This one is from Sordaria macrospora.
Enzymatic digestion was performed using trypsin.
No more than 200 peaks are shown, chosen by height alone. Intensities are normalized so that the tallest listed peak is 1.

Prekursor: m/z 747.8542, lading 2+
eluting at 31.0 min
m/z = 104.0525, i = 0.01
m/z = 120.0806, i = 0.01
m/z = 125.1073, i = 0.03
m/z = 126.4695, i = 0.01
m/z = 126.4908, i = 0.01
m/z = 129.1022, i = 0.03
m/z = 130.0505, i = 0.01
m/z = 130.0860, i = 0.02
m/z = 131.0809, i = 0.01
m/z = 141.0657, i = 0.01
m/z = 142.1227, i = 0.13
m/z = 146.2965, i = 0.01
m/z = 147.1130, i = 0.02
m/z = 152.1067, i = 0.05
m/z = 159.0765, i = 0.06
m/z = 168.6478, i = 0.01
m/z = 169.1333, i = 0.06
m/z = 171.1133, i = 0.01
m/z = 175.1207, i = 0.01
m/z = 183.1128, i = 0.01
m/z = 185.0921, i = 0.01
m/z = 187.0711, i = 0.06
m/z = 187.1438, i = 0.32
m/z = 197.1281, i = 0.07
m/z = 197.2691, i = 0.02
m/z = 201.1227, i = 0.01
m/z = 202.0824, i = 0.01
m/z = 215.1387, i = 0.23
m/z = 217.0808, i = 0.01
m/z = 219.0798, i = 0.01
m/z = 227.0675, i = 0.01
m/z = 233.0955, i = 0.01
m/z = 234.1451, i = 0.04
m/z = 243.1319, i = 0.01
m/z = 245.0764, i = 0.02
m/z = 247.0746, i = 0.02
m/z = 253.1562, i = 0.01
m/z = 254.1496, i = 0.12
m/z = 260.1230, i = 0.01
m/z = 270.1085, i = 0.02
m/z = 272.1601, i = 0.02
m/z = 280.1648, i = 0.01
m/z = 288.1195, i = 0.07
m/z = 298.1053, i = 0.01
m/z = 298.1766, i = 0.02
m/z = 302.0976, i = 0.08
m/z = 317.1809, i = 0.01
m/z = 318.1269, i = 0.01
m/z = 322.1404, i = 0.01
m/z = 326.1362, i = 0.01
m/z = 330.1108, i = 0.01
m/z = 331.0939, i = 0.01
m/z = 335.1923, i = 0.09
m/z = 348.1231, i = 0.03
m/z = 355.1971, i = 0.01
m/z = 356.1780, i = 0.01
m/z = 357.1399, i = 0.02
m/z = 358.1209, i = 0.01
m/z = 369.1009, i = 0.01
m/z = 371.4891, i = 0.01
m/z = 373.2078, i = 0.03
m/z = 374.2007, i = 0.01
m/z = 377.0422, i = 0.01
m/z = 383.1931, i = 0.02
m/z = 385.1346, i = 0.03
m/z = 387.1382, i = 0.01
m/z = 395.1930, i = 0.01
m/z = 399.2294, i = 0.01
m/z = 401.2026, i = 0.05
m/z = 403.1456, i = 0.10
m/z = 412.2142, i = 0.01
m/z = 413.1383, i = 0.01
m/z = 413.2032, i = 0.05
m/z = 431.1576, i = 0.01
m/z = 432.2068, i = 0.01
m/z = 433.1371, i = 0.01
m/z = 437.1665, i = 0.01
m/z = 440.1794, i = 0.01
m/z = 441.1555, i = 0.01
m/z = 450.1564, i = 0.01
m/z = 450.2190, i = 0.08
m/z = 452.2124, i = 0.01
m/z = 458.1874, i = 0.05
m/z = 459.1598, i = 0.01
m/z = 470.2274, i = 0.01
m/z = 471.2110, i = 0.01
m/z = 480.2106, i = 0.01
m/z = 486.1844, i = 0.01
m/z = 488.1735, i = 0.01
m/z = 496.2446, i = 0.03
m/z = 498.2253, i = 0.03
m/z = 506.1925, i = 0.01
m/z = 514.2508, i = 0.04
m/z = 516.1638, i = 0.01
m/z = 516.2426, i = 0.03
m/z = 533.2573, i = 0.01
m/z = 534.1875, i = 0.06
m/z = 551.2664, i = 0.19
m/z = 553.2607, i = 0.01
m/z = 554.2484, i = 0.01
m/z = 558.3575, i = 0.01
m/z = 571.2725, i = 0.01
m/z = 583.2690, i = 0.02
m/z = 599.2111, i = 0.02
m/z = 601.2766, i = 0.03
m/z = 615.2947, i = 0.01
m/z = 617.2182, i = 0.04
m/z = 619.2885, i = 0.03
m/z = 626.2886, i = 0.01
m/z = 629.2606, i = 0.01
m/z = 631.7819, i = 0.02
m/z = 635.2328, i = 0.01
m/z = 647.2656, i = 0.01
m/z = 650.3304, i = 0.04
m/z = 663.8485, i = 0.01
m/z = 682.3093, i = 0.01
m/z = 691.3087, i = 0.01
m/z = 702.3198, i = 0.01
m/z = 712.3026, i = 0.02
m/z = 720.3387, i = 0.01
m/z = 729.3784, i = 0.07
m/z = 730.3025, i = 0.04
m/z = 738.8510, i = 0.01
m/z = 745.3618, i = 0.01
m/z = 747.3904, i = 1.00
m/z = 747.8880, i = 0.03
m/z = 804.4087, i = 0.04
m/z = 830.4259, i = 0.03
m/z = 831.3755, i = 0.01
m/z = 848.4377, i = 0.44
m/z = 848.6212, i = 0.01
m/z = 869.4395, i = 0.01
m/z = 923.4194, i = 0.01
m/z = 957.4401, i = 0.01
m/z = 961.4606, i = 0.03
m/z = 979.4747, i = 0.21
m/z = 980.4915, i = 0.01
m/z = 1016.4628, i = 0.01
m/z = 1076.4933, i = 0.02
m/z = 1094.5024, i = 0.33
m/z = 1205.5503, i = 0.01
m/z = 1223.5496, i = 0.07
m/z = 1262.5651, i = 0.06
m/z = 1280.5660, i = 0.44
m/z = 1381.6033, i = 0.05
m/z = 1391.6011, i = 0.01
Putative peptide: LTGEDMTPVTDTSK
P(correct): 99%
PTMs: none | Elemental formula: C61H103N15O26S | Calculated monoisotopic mass: 1493.6919 Da | Share of listed intensity explained: 64% | Bonds covered: 13 of 13 | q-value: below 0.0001 | Neutral mass: 1493.694 Da | Stretches of unproven order: none
Assigned peaks: 147.1130: y1, 234.1451: y2, 335.1923: y3, 450.2190: y4, 551.2664: y5, 650.3304: y6, 374.2007: y7^2+, 848.4377: y8, 979.4747: y9, 1094.5024: y10, 1223.5496: y11, 1280.5660: y12, 1381.6033: y13, 691.3087: y13^2+, 215.1387: b2, 272.1601: b3, 401.2026: b4, 647.2656: b6, 129.1022: y1-18, 130.0860: y1-17, 317.1809: y3-18, 432.2068: y4-18, 533.2573: y5-18, 729.3784: y7-18, 830.4259: y8-18, 961.4606: y9-18, 1076.4933: y10-18, 1262.5651: y12-18, 631.7819: y12-18^2+, 682.3093: y13-18^2+, 197.1281: b2-18, 254.1496: b3-18, 383.1931: b4-18, 629.2606: b6-18, 730.3025: b7-18, 187.1438: a2, 373.2078: a4, 738.8510: p-18^2+, 131.0809: int. TG-28, 141.0657: int. TG-18, 159.0765: int. TG, 183.1128: int. VT-18, 187.0711: int. GE, 201.1227: int. VT, 217.0808: int. TD, 219.0798: int. DM-28, 227.0675: int. ED-18, 233.0955: int. MT, 245.0764: int. ED, 247.0746: int. DM, 270.1085: int. TGE-18, 280.1648: int. TPV-18, 288.1195: int. TGE, 298.1766: int. TPV, 302.0976: int. GED, 318.1269: int. TDT, 330.1108: int. DMT-18, 348.1231: int. DMT, 403.1456: int. TGED, 413.2032: int. PVTD, 433.1371: int. GEDM, 514.2508: int. PVTDT, 104.0525: immonium M